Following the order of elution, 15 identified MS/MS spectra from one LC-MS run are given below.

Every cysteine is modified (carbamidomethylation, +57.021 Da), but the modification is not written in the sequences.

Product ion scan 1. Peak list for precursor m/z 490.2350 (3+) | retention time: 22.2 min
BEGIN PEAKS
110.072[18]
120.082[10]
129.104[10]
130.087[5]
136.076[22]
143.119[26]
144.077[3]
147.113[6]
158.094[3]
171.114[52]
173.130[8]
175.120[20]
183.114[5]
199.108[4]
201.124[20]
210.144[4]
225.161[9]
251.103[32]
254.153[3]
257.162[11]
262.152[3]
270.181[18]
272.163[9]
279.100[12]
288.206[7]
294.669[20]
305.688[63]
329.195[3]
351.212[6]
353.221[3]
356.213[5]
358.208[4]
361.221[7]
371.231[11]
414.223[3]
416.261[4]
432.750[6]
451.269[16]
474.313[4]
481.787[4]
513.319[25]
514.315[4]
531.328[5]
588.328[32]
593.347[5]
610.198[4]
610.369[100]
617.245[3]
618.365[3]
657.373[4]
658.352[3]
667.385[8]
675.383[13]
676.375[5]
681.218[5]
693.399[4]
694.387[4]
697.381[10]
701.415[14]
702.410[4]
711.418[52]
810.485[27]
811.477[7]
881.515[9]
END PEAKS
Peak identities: 158.094 = y(1)-NH3, 175.120 = y(1), 257.162 = y(5)-H2O²⁺, 262.152 = y(2), 361.221 = y(3), 474.313 = y(4), 513.319 = y(5)-H2O, 531.328 = y(5), 618.365 = y(6), 657.373 = y(7)-H2O, 658.352 = y(7)-NH3, 675.383 = y(7), 681.218 = b(6)
Putative peptide: M[Oxidation]M[Oxidation]ADEALGSGLVSR - probable, 90%
Error: +9.1 ppm; Backbone bonds with an ion: 8 of 13; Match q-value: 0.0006; Protein match: Delta(3,5)-Delta(2,4)-dienoyl-CoA isomerase, mitochondrial (ECH1, Q13011); Organism: Homo sapiens

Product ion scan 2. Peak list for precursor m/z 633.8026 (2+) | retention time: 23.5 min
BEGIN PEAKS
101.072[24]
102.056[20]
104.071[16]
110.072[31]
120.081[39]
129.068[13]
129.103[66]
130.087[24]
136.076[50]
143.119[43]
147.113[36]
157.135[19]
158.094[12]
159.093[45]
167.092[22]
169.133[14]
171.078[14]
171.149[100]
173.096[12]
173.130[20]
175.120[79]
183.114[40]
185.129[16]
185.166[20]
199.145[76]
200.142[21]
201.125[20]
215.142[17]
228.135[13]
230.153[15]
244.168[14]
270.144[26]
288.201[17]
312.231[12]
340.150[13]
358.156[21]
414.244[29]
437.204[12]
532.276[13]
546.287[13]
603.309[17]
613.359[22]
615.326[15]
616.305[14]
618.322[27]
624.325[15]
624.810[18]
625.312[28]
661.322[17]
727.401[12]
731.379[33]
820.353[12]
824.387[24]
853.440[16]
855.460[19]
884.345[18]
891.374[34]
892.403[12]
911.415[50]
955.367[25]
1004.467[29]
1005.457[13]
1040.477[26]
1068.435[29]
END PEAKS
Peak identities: 102.056 = imm E, 129.103 = y(1)-H2O, 130.087 = y(1)-NH3, 147.113 = y(1), 159.093 = imm W, 171.149 = a(2), 199.145 = b(2), 230.153 = y(2)-CH4SO, 312.231 = b(3), 884.345 = y(6), 891.374 = y(7)-CH4SO, 955.367 = y(7), 1068.435 = y(8)
Putative peptide: VVLAEDCWM[Oxidation]K - probable, 90%
Error: +9.6 ppm; Backbone bonds with an ion: 4 of 9; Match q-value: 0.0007; Protein match: Guanidino acid hydrolase, mitochondrial (AGMAT, Q9BSE5); Organism: Homo sapiens
Likely also present: NGWSYDIEER (2+, m/z 634.79): 175.120 = y(1), 546.287 = y(4), 661.322 = y(5), 824.387 = y(6), 911.415 = y(7)

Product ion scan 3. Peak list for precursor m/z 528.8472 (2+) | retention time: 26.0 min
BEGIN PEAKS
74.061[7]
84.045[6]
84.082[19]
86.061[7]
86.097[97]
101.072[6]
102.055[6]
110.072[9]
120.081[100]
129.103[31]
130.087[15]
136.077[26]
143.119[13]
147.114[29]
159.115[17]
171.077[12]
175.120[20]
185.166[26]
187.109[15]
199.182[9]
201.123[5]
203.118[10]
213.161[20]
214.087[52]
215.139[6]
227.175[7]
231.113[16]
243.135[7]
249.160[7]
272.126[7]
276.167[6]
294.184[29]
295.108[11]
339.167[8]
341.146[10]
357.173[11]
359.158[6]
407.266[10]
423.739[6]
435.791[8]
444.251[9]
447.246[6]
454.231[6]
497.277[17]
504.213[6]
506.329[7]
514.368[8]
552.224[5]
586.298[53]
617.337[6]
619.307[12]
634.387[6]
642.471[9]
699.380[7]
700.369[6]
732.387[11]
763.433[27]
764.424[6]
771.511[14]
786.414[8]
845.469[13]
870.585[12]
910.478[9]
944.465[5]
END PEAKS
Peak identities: 84.045 = imm E-H2O, 84.082 = imm K-NH3, 86.097 = imm L/I, 102.055 = imm E, 159.115 = a(2), 175.120 = y(1), 187.109 = b(2), 435.791 = y(7)²⁺, 514.368 = y(4), 642.471 = y(5), 771.511 = y(6), 870.585 = y(7)
Putative peptide: SVVEKLILR - confident, 99%
Error: +9.0 ppm; Backbone bonds with an ion: 5 of 8; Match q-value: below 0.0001

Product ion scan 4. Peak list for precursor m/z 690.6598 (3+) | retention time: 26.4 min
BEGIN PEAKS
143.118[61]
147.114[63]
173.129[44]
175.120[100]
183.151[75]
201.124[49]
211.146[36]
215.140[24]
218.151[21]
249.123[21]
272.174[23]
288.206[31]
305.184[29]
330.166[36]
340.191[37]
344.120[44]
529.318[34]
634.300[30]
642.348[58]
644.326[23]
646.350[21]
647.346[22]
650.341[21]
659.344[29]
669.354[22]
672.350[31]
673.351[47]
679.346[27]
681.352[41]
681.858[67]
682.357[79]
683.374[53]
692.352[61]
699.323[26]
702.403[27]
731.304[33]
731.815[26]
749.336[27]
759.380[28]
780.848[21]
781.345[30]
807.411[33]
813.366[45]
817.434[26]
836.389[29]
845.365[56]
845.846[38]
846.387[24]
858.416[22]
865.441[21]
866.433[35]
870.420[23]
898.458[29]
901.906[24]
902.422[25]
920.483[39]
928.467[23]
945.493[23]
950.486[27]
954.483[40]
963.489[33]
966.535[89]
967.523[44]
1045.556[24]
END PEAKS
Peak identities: 143.118 = a(2), 175.120 = y(1), 288.206 = y(2), 529.318 = y(5), 644.326 = y(6), 731.304 = y(13)²⁺, 759.380 = y(7), 780.848 = y(14)²⁺, 781.345 = y(14)²⁺ M+1, 813.366 = y(15)-CH4SO²⁺, 845.365 = y(15)²⁺, 901.906 = y(16)²⁺
Putative peptide: GLPLEVSSEDHM[Oxidation]DDGSPIR - probable, 90%
Error: +9.9 ppm; Backbone bonds with an ion: 9 of 18; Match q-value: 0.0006; Protein match: 5-oxoprolinase (OPLAH, O14841); Organism: Homo sapiens

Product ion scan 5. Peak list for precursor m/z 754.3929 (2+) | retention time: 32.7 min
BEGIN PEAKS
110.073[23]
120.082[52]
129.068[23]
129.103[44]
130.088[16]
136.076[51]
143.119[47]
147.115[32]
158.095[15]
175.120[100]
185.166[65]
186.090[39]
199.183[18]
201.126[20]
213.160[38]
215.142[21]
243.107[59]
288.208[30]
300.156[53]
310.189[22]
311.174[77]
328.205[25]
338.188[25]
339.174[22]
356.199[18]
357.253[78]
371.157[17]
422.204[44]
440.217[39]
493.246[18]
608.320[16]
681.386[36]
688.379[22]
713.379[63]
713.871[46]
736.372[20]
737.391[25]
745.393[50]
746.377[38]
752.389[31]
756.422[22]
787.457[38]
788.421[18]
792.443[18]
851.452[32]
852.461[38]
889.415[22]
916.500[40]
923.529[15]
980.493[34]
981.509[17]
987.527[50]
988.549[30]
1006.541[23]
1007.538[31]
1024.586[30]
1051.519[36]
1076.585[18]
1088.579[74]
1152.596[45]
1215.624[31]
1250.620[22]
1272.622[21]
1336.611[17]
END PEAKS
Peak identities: 158.095 = a(2), 175.120 = y(1), 186.090 = b(2), 243.107 = b(3), 288.208 = y(2), 300.156 = int AEV, 338.188 = b(4)-H2O, 339.174 = b(4)-NH3, 356.199 = b(4), 440.217 = b(5)-NH3, 745.393 = p-H2O²⁺, 752.389 = y(6), 787.457 = y(7)-CH4SO, 851.452 = y(7), 916.500 = y(8)-CH4SO, 980.493 = y(8), 1051.519 = y(9), 1152.596 = y(10)
Putative peptide: QGGITAEVM[Oxidation]M[Oxidation]GILR - confident, 99%
Error: +11.8 ppm; Backbone bonds with an ion: 9 of 13; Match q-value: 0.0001; Protein match: Secernin-2 (SCRN2, Q96FV2); Organism: Homo sapiens

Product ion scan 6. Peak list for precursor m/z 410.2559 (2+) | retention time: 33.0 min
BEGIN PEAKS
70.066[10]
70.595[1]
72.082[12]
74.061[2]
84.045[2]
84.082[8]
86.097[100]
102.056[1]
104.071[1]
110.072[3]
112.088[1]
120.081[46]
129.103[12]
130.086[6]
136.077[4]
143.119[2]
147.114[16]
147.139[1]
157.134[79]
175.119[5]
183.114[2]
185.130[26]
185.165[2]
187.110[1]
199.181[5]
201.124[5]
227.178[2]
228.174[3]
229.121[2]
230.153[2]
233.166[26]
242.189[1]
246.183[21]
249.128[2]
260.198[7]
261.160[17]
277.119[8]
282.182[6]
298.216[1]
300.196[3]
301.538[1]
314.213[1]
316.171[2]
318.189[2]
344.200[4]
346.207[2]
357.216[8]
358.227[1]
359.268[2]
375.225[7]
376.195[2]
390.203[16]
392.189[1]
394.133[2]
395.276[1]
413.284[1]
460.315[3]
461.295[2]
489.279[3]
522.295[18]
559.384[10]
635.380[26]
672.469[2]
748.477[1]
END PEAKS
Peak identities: 72.082 = imm V, 84.045 = imm E-H2O, 84.082 = imm K-NH3, 86.097 = imm L/I, 102.056 = imm E, 120.081 = imm F, 129.103 = y(1)-H2O, 130.086 = y(1)-NH3, 147.114 = y(1), 157.134 = a(2), 185.130 = b(2), 199.181 = int LL-CO, 201.124 = int EV-CO, 227.178 = int LL, 228.174 = y(2)-H2O, 229.121 = int EV, 233.166 = int LF-CO, 246.183 = y(2), 261.160 = int LF, 277.119 = int FE, 298.216 = b(3), 357.216 = y(3)-H2O, 375.225 = y(3), 390.203 = int LFE, 522.295 = y(4), 635.380 = y(5)
Putative peptide: ALLFEVK - confident, 98%
Error: +8.6 ppm; Backbone bonds with an ion: 5 of 6; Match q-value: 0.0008; Protein match: Nucleoside diphosphate phosphatase ENTPD5 (ENTPD5, O75356); Organism: Homo sapiens

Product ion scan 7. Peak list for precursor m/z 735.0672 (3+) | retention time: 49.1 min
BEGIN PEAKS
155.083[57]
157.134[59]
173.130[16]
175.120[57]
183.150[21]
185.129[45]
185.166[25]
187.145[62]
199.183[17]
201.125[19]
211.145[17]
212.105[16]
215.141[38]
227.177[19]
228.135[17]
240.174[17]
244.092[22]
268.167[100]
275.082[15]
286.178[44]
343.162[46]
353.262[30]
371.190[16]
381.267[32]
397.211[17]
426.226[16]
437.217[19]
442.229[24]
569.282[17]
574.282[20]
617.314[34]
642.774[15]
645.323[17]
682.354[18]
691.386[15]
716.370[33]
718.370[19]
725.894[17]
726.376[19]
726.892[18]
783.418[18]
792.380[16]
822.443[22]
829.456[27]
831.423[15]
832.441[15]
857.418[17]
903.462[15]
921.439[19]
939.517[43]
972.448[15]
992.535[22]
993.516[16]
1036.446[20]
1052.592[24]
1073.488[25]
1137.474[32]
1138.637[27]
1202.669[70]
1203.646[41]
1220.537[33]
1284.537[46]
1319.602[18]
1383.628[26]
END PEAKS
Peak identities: 157.134 = a(2), 185.129 = b(2), 268.167 = b(3)-H2O, 286.178 = b(3), 617.314 = y(5), 716.370 = y(6), 829.456 = y(7), 992.535 = y(8), 1202.669 = y(10)
Putative peptide: AITIASAVNCPLYIVHVM[Oxidation]SK - probable, 90%
Error: +11.6 ppm; Backbone bonds with an ion: 7 of 19; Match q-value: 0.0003; Protein match: Dihydropyrimidinase (DPYS, Q14117); Organism: Homo sapiens

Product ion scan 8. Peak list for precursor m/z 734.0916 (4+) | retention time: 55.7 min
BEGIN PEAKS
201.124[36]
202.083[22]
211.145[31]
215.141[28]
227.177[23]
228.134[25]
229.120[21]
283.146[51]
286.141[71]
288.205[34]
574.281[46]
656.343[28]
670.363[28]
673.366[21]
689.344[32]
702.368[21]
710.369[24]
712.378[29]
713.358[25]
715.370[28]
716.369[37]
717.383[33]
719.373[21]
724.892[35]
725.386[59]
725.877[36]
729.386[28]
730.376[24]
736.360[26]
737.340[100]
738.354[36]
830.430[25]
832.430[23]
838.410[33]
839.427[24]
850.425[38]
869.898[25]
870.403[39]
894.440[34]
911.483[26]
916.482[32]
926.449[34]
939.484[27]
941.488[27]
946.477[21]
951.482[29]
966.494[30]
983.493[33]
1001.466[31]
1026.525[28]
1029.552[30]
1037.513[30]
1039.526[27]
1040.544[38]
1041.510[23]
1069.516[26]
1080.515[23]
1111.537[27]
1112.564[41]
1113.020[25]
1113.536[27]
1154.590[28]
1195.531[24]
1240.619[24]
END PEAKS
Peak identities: 286.141 = b(3), 574.281 = y(4), 737.340 = y(5), 850.425 = y(6), 869.898 = y(13)²⁺, 870.403 = y(13)²⁺ M+1, 1111.537 = y(8)
Putative peptide: GDLYFNSGDLLM[Oxidation]VDHENFIYFHDR - probable, 90%
Error: +8.4 ppm; Backbone bonds with an ion: 6 of 23; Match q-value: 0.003; Protein match: Long-chain fatty acid transport protein 2 (SLC27A2, O14975); Organism: Homo sapiens

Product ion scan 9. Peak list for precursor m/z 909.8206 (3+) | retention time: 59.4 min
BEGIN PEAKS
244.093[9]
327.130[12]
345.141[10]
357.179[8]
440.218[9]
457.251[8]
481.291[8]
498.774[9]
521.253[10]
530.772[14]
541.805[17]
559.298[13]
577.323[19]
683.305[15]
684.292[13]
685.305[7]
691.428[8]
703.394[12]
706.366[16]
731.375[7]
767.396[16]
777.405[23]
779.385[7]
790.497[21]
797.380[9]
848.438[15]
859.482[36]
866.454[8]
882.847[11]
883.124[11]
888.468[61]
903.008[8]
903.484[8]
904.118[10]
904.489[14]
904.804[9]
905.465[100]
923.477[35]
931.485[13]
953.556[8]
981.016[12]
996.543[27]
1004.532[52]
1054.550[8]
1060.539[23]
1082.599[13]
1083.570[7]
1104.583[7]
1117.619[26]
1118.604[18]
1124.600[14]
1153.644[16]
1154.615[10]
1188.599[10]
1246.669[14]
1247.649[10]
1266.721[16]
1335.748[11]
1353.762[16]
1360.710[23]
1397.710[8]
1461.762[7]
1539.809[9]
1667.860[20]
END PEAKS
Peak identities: 457.251 = y(5)-CH4SO, 481.291 = b(5), 498.774 = y(10)-CH4SO²⁺, 521.253 = y(5), 530.772 = y(10)²⁺, 541.805 = b(10)²⁺, 577.323 = b(11)²⁺, 691.428 = b(7), 703.394 = y(7)-CH4SO, 767.396 = y(7), 779.385 = y(14)-NH3²⁺, 790.497 = b(8), 859.482 = y(9)-CH4SO, 866.454 = y(8), 904.118 = p-NH3³⁺, 923.477 = y(9), 931.485 = b(17)²⁺, 953.556 = b(9), 981.016 = b(18)²⁺, 996.543 = y(10)-CH4SO, 1054.550 = b(19)²⁺, 1060.539 = y(10), 1082.599 = b(10), 1124.600 = y(11)-CH4SO, 1153.644 = b(11), 1188.599 = y(11), 1266.721 = b(12), 1335.748 = b(13)-H2O, 1353.762 = b(13), 1397.710 = y(13)-CH4SO, 1539.809 = b(14), 1667.860 = b(15)
Putative peptide: RPAGVPLVYEALSWQHGVFVGAAM[Oxidation]R - confident, 99%
Error: +10.4 ppm; Backbone bonds with an ion: 15 of 24; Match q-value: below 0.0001; Protein match: Phosphoenolpyruvate carboxykinase, cytosolic [GTP] (PCK1, P35558); Organism: Homo sapiens

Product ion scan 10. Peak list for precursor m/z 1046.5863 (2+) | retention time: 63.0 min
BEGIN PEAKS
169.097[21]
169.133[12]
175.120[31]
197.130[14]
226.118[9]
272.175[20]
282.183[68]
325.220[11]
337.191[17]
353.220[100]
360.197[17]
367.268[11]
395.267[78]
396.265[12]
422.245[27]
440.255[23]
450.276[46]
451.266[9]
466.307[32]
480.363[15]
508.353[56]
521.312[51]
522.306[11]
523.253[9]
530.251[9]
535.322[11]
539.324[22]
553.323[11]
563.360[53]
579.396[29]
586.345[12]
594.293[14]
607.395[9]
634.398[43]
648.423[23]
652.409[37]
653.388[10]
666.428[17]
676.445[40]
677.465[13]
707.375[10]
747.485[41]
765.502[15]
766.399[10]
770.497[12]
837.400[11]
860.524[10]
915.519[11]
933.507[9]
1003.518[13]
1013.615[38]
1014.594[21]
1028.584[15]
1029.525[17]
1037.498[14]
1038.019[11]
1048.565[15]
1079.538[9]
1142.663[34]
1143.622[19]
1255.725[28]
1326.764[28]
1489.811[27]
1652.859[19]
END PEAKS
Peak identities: 175.120 = y(1), 226.118 = b(2)-H2O, 422.245 = b(4)-H2O, 440.255 = b(4), 770.497 = y(8), 837.400 = b(7), 1013.615 = y(11), 1079.538 = b(9), 1142.663 = y(12), 1255.725 = y(13), 1326.764 = y(14), 1489.811 = y(15)
Putative peptide: DKPVYYALEGSVAIAGAVIR - probable, 90%
Error: +10.3 ppm; Backbone bonds with an ion: 8 of 19; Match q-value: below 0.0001

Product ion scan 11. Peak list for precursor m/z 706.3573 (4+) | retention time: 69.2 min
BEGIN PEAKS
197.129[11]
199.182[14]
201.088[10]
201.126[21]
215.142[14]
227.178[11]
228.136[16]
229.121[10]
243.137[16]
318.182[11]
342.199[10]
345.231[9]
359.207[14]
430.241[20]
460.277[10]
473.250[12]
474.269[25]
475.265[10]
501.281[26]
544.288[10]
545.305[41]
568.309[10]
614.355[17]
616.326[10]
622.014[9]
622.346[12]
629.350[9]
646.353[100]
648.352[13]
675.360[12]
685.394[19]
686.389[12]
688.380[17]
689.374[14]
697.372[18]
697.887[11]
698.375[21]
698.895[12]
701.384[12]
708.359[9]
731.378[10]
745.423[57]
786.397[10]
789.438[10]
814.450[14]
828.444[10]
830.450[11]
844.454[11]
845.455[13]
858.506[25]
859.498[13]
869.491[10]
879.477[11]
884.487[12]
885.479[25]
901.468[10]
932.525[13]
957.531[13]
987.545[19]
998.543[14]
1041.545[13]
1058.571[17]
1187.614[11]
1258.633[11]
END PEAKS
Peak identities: 359.207 = y(3), 430.241 = y(4), 501.281 = y(5), 614.355 = y(6), 685.394 = y(7), 814.450 = y(8), 885.479 = y(9), 998.543 = y(10)
Putative peptide: ATFAGLYSLDVGEEGDQAIAEALAAPSR - probable, 90%
Error: +8.2 ppm; Backbone bonds with an ion: 8 of 27; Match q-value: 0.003; Protein match: Glutathione synthetase (GSS, P48637); Organism: Homo sapiens
Likely also present: GAASSVLELTEAELVTAEAVR (3+, m/z 706.05): 474.269 = y(4), 545.305 = y(5), 646.353 = y(6), 745.423 = y(7), 828.444 = b(9), 858.506 = y(8), 987.545 = y(9)

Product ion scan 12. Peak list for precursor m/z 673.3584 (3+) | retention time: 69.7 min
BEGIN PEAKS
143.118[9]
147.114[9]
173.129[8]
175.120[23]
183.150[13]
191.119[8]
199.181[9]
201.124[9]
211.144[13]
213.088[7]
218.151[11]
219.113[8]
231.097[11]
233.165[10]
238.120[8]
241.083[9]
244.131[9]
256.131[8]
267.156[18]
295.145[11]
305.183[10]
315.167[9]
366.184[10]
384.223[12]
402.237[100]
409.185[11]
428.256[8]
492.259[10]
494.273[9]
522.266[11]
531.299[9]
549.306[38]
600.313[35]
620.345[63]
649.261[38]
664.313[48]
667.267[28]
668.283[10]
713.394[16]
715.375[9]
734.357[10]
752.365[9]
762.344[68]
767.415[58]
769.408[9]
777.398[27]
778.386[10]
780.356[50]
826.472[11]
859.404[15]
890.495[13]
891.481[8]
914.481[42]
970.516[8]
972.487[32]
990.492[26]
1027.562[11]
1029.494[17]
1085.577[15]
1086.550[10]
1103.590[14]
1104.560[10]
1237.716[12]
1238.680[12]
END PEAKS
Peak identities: 175.120 = y(1), 238.120 = y(4)-NH3²⁺, 244.131 = b(3), 295.145 = y(5)-H2O²⁺, 315.167 = b(4), 492.259 = y(4), 600.313 = y(6)-CH4SO, 664.313 = y(6), 713.394 = y(7)-CH4SO, 777.398 = y(7), 859.404 = b(8), 890.495 = y(8), 1029.494 = b(10)
Putative peptide: SGVAWTQEVAVLLGDM[Oxidation]AVR - probable, 90%
Error: +11.4 ppm; Backbone bonds with an ion: 9 of 18; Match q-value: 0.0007; Protein match: Kielin/chordin-like protein (KCP, Q6ZWJ8); Organism: Homo sapiens

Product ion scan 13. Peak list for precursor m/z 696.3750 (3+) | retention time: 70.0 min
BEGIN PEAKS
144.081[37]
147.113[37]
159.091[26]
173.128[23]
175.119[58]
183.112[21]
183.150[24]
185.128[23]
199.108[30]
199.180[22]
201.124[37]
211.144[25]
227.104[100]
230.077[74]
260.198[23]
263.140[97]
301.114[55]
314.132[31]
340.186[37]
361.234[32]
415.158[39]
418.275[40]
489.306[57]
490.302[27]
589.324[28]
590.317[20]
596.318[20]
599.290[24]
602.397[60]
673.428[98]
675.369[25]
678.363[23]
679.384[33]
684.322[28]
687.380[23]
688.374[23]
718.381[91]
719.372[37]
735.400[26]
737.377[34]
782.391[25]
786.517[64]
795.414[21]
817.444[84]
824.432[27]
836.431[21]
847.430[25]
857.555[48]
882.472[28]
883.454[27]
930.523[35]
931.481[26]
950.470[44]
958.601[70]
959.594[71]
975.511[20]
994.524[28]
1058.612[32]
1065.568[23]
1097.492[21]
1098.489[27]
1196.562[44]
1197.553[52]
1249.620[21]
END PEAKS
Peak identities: 175.119 = y(1), 183.150 = a(2), 211.144 = b(2), 589.324 = y(5), 718.381 = y(6), 735.400 = b(7), 817.444 = y(7), 882.472 = b(8), 930.523 = y(8)
Putative peptide: LPPEIANFM[Oxidation]QLVELDVSR - probable, 90%
Error: +12.6 ppm; Backbone bonds with an ion: 8 of 17; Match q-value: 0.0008; Protein match: Leucine-rich repeat-containing protein 1 (LRRC1, Q9BTT6); Organism: Homo sapiens
Likely also present: NDANPETHAFVTSPEIVTALAIAGTLK (4+, m/z 695.87): 147.113 = y(1), 230.077 = b(2), 260.198 = y(2), 301.114 = b(3), 415.158 = b(4), 489.306 = y(5), 673.428 = y(7)

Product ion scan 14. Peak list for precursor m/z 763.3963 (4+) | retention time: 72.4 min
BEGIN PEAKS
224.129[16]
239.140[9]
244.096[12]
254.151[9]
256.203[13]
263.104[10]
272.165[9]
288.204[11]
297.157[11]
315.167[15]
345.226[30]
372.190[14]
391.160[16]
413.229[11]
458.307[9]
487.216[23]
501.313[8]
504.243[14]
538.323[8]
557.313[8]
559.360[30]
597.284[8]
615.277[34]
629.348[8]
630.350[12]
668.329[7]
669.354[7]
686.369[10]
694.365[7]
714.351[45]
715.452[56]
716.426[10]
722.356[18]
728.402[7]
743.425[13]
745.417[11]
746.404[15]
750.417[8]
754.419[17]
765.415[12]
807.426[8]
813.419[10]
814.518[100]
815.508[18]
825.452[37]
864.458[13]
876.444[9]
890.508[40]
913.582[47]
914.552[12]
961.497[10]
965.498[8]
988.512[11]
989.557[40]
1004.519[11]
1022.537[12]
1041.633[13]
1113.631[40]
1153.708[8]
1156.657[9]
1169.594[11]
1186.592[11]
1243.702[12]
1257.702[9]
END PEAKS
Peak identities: 254.151 = b(3)-H2O, 272.165 = b(3), 750.417 = y(6), 807.426 = y(7), 813.419 = y(15)-H2O²⁺, 864.458 = y(8), 965.498 = y(9), 1004.519 = y(10)-H2O, 1022.537 = y(10), 1169.594 = y(11)
Putative peptide: GTLFLPPEPGPFPGIVDM[Oxidation]FGTGGGLLEYR - probable, 90%
Error: +9.9 ppm; Backbone bonds with an ion: 7 of 28; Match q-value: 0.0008

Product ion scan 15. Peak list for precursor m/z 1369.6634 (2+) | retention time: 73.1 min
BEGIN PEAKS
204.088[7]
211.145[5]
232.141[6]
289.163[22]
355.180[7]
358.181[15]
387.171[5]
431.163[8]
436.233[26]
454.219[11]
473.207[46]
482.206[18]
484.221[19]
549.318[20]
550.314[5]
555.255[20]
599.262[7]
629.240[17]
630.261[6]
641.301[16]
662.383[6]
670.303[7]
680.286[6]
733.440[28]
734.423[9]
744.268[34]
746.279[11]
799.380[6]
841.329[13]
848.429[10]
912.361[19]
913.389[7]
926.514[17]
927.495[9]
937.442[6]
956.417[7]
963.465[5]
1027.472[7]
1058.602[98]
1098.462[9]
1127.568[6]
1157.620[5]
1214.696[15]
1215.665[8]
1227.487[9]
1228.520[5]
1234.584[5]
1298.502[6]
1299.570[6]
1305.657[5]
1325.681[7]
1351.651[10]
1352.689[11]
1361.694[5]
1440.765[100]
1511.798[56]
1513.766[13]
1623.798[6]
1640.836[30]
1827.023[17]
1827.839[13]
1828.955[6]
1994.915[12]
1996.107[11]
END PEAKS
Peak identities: 211.145 = int PI, 232.141 = y(2), 289.163 = y(3), 355.180 = int PAW, 358.181 = int PIM[Oxidation], 431.163 = int M[Oxidation]DPA, 436.233 = y(4), 473.207 = int PIM[Oxidation]D, 482.206 = b(4), 484.221 = int PAWE, 549.318 = y(5), 555.255 = int PAWEA, 629.240 = b(5), 641.301 = int PIM[Oxidation]DPA, 733.440 = y(7), 744.268 = b(6), 841.329 = b(7), 912.361 = b(8), 1058.602 = y(10), 1214.696 = y(12), 1227.487 = b(10), 1298.502 = b(11), 1440.765 = y(14), 1511.798 = y(15), 1640.836 = y(16)
Putative peptide: [Gln->pyro-Glu]-QCPIM[Oxidation]DPAWEAPEGVPIDAIIFGGR - confident, 99%
Error: +8.8 ppm; Backbone bonds with an ion: 15 of 24; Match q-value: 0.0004; Protein match: Phosphoenolpyruvate carboxykinase [GTP], mitochondrial (PCK2, Q16822); Organism: Homo sapiens

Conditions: This one is from Homo sapiens. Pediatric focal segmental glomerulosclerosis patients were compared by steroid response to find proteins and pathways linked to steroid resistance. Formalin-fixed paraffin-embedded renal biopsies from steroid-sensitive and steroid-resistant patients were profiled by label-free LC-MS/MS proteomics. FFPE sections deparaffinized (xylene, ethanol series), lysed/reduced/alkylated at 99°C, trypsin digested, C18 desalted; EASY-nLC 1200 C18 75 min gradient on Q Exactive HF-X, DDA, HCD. Recorded for this sample: material: kidney biopsy, formalin-fixed paraffin-embedded; clinical group: focal segmental glomerulosclerosis (children). Proteolysis was carried out with trypsin. Tandem mass spectra were obtained by HCD.